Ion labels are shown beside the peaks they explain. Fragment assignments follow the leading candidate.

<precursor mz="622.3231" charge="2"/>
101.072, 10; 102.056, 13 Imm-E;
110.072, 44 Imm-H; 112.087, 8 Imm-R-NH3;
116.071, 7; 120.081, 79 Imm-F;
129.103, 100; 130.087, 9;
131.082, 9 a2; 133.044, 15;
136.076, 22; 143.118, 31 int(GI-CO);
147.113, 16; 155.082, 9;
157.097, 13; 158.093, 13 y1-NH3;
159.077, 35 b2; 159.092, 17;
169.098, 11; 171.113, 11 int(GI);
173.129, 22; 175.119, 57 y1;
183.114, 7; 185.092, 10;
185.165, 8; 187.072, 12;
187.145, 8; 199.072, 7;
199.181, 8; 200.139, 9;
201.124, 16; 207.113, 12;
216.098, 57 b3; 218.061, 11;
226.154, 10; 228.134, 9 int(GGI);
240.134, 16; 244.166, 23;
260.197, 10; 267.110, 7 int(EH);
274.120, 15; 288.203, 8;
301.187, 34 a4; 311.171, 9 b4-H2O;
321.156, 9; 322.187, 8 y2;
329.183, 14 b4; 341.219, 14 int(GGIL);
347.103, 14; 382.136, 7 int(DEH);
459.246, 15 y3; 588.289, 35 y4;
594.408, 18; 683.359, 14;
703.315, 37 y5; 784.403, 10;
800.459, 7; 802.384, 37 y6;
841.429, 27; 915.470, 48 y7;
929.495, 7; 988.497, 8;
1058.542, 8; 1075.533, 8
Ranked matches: {"TGGILVDEHFR": "99%"}
Monoisotopic mass: 1242.6357 Da
Precursor error: -3.2 ppm
Explained intensity: 52%
Bonds covered: 9 of 10
Source protein: Pyridine nucleotide-disulfide oxidoreductase (ndi-1, Q7RXQ5)
Location: 382-392
Organism: Neurospora crassa
Order not shown by the fragments: T1-G2

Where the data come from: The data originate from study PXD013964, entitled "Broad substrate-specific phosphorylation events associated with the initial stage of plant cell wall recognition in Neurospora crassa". The origin of the sample is Neurospora crassa. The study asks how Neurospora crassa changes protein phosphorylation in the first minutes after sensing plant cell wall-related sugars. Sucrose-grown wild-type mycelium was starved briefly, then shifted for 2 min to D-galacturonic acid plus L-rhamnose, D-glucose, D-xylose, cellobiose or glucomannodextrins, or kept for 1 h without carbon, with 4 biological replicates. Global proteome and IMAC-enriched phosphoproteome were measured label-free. Cleavage enzyme: trypsin. What were the spectra measured on? Q Exactive.